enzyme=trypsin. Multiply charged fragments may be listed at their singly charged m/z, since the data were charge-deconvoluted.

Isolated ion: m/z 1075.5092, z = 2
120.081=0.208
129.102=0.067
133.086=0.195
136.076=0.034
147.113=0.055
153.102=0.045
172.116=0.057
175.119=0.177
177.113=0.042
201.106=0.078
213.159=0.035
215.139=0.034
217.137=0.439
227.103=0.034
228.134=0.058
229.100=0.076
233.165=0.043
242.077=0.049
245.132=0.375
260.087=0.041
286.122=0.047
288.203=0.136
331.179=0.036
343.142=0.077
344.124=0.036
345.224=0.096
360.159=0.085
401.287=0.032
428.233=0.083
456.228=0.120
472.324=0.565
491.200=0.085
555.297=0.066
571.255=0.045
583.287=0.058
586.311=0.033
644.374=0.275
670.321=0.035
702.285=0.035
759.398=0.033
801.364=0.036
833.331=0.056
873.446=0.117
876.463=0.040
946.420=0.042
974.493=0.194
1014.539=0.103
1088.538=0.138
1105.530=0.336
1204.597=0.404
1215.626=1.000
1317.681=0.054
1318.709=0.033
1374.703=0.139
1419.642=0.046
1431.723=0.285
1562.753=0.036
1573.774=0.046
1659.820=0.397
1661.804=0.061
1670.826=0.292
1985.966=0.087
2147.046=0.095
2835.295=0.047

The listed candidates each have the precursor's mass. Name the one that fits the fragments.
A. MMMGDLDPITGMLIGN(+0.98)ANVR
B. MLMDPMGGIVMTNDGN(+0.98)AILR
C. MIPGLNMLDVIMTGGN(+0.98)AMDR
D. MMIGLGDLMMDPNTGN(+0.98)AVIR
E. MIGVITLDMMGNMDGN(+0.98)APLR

(B)
Matching b and y ions: 1 for A, 19 for B, 2 for C, 3 for D and 5 for E.

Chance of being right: 98%
Marked peaks: 175.119: y1; 201.106: int. PM-CO; 213.159: int. IV; 217.137: a2; 228.134: int. GGI; 229.100: int. PM; 245.132: b2; 286.122: int. PMG; 288.203: y2; 343.142: int. PMGG; 360.159: int. LMD; 401.287: y3; 456.228: int. PMGGI; 472.324: y4; 491.200: b4; 555.297: int. PMGGIV; 644.374: y6; 759.398: y7; 833.331: b8; 873.446: y8; 946.420: b9; 974.493: y9; 1105.530: y10; 1204.597: y11; 1317.681: y12; 1374.703: y13; 1431.723: y14; 1562.753: y15; 1659.820: y16